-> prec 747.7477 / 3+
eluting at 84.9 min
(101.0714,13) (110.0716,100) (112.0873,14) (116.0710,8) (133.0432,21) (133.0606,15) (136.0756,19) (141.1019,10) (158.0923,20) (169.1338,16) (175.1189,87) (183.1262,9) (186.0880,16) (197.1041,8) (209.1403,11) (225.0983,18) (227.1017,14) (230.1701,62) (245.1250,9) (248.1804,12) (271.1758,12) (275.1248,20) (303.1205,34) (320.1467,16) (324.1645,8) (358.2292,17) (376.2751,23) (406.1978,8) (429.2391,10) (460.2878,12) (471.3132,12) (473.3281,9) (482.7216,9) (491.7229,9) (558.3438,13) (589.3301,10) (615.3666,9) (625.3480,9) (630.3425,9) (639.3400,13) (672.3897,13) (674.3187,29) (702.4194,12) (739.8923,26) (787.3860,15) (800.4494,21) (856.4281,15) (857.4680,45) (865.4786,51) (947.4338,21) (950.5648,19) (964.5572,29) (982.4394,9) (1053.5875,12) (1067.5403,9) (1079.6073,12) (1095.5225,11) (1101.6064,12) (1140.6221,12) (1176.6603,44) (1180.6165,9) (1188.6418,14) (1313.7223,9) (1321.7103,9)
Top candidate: (tmt)-QLSGGQGPVSHVYLEVVSR
Posterior probability: 0.99
Close rivals: none close
PTMs: a TMT 6/10/11-plex tag on the N-terminus
Chemical formula: C96[13C]4H162N27[15N]O30
Explained intensity: 56%
Bond coverage: 15 of 18
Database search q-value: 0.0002
Measured neutral mass: 2240.221 Da
Order not shown by the fragments: P8-V9, V16-S18
Fragment assignments: 101.0714: immonium Q | 110.0716: immonium H | 112.0873: immonium R-NH3 | 136.0756: immonium Y | 158.0923: y1-NH3 | 175.1189: y1 | 186.0880: int(GQ) | 197.1041: int(SH-CO) | 225.0983: int(SH) | 230.1701: cleaved tag | 245.1250: y2-NH3 | 324.1645: int(VSH) | 358.2292: b1 | 406.1978: int(YLE) | 460.2878: y4 | 471.3132: b2 | 558.3438: b3 | 589.3301: y5 | 615.3666: b4 | 630.3425: b11-H2O^2 | 639.3400: b11^2 | 672.3897: b5 | 702.4194: y6 | 800.4494: b6 | 857.4680: b7 | 865.4786: y7 | 1053.5875: b9 | 1101.6064: y9 | 1140.6221: b10 | 1188.6418: y10

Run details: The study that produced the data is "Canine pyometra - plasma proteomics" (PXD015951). Organism: Canis lupus familiaris. Proteolysis: trypsin. Tandem mass spectra were obtained on Q Exactive Plus.